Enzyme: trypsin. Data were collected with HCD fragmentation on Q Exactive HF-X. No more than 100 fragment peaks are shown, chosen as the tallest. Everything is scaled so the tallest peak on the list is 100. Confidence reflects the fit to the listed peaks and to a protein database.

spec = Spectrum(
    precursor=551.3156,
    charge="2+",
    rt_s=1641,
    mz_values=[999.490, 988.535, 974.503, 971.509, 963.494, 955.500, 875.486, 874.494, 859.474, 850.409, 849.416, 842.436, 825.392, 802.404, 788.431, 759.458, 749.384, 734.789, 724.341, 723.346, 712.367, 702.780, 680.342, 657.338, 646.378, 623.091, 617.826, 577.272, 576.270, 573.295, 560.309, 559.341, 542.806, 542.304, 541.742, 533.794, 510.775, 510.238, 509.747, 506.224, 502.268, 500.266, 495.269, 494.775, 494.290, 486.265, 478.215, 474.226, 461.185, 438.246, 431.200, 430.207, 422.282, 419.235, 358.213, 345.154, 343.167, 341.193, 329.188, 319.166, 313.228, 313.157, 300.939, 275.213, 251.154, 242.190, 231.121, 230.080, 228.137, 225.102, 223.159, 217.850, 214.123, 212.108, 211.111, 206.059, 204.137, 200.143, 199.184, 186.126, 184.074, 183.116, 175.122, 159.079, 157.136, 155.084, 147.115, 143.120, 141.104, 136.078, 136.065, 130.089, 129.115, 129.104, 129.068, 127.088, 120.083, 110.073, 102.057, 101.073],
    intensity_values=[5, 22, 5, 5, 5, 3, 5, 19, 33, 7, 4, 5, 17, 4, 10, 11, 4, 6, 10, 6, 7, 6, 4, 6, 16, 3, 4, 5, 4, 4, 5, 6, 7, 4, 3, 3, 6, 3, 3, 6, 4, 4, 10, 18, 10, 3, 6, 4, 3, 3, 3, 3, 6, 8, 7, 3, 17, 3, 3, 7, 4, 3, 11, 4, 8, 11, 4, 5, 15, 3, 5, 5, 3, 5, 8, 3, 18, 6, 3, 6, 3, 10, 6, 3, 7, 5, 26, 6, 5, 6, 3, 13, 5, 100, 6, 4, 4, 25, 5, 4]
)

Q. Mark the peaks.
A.
ion	m/z
y1-H2O	129.10
y1	147.12
imm H	110.07
y8	988.54
y7	874.49
y8^2	494.78
b3	343.17
y5	646.38
b2	228.14
y1-NH3	130.09
y6	759.46
b2-NH3	211.11
p-NH3^2	542.81
y4	559.34
y3	422.28
a2	200.14
y8-NH3	971.51
p-H2O^2	542.30
internal SHFK	500.27
b6	680.34
imm F	120.08
y2	275.21
y8-NH3^2	486.27
b8	955.50
b4-H2O	438.25

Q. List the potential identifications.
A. INDISHFKK, 99%